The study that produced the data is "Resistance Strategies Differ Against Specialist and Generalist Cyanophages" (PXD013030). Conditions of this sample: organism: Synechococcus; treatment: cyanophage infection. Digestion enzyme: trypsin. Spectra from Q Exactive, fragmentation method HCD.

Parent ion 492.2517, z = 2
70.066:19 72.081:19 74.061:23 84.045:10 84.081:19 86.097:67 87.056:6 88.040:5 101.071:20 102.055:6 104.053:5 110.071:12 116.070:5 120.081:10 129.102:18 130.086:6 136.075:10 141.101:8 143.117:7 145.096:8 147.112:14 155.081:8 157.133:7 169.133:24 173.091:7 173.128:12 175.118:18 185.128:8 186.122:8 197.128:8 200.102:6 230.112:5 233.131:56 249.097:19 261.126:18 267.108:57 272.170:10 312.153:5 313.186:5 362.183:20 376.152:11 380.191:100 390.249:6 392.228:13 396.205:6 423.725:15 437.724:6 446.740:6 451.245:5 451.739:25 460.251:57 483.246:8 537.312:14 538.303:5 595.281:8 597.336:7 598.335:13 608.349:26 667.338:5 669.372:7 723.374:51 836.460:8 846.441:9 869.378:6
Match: M[+15.9949]LDAFSRK
Confidence in the match: confident, 99%
Could also be: none
Elemental formula: C42H70N12O13S
Precursor mass error: -1.8 ppm
Matched intensity: 40%
Bond coverage: 5 of 7
Observed mass: 982.489 Da
Order not fixed by the main ion series: F5-R7
Matched peaks: imm L/I at 86.097 | precursor-CH4SO++ at 460.251 | a2 at 233.131 | y6 at 723.374 | y5 at 608.349 | imm K-NH3 at 84.081 | b2 at 261.126 | y1-H2O at 129.102 | y4 at 537.312 | y1 at 147.112 | b3 at 376.152 | imm F at 120.081 | b2-CH4SO at 197.128 | precursor-H2O++ at 483.246 | y7 at 836.460 | y1-NH3 at 130.086 | imm M at 104.053 | b3-CH4SO at 312.153 | imm D at 88.040